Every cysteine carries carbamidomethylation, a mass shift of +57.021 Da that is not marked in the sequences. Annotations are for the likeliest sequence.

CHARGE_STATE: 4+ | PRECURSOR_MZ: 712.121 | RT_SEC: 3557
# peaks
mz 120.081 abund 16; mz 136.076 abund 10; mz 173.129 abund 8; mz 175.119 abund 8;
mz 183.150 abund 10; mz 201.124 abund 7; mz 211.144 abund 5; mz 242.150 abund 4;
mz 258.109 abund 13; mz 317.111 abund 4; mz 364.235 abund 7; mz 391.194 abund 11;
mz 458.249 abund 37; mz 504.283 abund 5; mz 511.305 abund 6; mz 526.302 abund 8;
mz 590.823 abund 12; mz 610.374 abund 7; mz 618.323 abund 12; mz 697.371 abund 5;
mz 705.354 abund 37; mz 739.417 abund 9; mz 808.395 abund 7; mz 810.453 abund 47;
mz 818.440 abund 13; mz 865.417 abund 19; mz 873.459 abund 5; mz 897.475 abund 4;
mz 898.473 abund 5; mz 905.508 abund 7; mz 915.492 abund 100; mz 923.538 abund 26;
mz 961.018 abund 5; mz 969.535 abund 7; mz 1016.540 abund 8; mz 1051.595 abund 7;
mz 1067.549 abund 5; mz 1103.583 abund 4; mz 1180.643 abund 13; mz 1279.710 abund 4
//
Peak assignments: [(175.119, "y1 +R"), (391.194, "y3 +SE"), (504.283, "y4 +L"), (618.323, "y5 +N"), (705.354, "y6 +S"), (818.440, "y7 +L"), (915.492, "y8 +P"), (458.249, "y8^2+"), (1016.540, "y9 +T"), (1103.583, "y10 +S"), (364.235, "b3 +LLH"), (511.305, "b4 +F"), (610.374, "b5 +V"), (739.417, "b6 +E"), (810.453, "b7 +A"), (923.538, "b8 +I"), (1051.595, "b9 +Q"), (526.302, "b9^2+"), (1180.643, "b10 +E"), (590.823, "b10^2+"), (1279.710, "b11 +V"), (897.475, "y8-H2O"), (898.473, "y8-NH3"), (173.129, "internal-LS-CO"), (183.150, "internal-PL-CO"), (201.124, "internal-LS"), (211.144, "internal-PL"), (242.150, "internal-IQ"), (258.109, "internal-QE"), (317.111, "internal-SDN"), (120.081, "imm(F)")]
Call: LLHFVEAIQEVFSDNSTPLSNLSER - 90%
Theoretical neutral mass: 2844.4294 Da | Intensity explained: 87% | Backbone bonds with an ion: 18 of 24 | From protein: Syntaxin-binding protein 4 (STXBP4, Q6ZWJ1) | Residues: 430-454 | Protein's organism: Homo sapiens

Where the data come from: The analysed material came from Homo sapiens. Proteins were proteolysed with trypsin. MS2 fragmentation method: HCD.